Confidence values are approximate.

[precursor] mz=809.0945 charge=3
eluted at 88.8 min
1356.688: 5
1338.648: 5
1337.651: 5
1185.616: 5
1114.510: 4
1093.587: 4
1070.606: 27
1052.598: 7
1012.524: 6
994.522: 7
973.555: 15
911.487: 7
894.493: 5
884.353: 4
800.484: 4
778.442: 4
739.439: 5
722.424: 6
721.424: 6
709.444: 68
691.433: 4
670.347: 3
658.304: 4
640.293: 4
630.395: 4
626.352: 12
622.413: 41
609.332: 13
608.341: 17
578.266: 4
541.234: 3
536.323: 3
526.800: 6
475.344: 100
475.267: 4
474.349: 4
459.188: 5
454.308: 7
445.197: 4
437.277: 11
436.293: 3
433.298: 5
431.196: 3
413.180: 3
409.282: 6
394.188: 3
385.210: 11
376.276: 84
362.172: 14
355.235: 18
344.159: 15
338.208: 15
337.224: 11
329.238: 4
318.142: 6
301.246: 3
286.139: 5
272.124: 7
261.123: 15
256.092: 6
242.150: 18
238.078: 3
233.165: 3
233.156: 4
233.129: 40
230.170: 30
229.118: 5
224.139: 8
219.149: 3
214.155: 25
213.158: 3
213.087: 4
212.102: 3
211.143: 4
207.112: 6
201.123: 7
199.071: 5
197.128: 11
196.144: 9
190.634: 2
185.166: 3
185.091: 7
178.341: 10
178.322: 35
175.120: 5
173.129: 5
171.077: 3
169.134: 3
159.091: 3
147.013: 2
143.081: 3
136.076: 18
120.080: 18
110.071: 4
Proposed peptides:
1. QILVGDIGDTVEDPYTSFVK[TMT6plex] [firm]
Modifications: a TMT 6/10/11-plex tag on K20
Formula: C107[13C]4H174N23[15N]O36
Calculated monoisotopic mass: 2424.2627 Da
Precursor error: -0.4 ppm
Intensity explained: 75%
Backbone bonds with an ion: 13 of 19
From protein: Cofilin-2 (CFL2, Q9Y281)
Position in protein: 54-73
Species: Homo sapiens
Identified fragments:
  120.080 imm F
  136.076 imm Y
  173.129 int(TV-CO)
  185.091 int(DP-CO)
  185.166 int(LV-CO)
  201.123 int(TV)
  213.087 int(DP)
  213.158 int(LV)
  214.155 a2
  224.139 b2-H2O
  229.118 int(DI)
  230.170 cleaved tag
  233.129 int(PY-CO)
  242.150 b2
  261.123 int(PY)
  272.124 int(VGD)
  286.139 int(GDI)
  337.224 b3-H2O
  338.208 b3-NH3
  344.159 int(PYT-H2O)
  355.235 b3
  362.172 int(PYT)
  376.276 y1
  385.210 int(LVGD)
  436.293 b4-H2O
  437.277 b4-NH3
  454.308 b4
  475.344 y2
  526.800 y7-H2O²⁺
  608.341 b6-H2O
  622.413 y3
  626.352 b6
  691.433 y4-H2O
  709.444 y4
  721.424 b7-H2O
  739.439 b7
  778.442 b8-H2O
  911.487 b9
  973.555 y6
  994.522 b10-H2O
  1012.524 b10
  1052.598 y7-H2O
  1070.606 y7
  1093.587 b11-H2O
  1337.651 b13-H2O
  1338.648 b13-NH3

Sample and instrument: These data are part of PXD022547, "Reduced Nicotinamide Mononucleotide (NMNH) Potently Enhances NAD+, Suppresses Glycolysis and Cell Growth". The sample comes from Homo sapiens. Sample details: material: cultured cells. Proteins were proteolysed with trypsin. Instrument used: Orbitrap Fusion Lumos. Fragmentation used: HCD.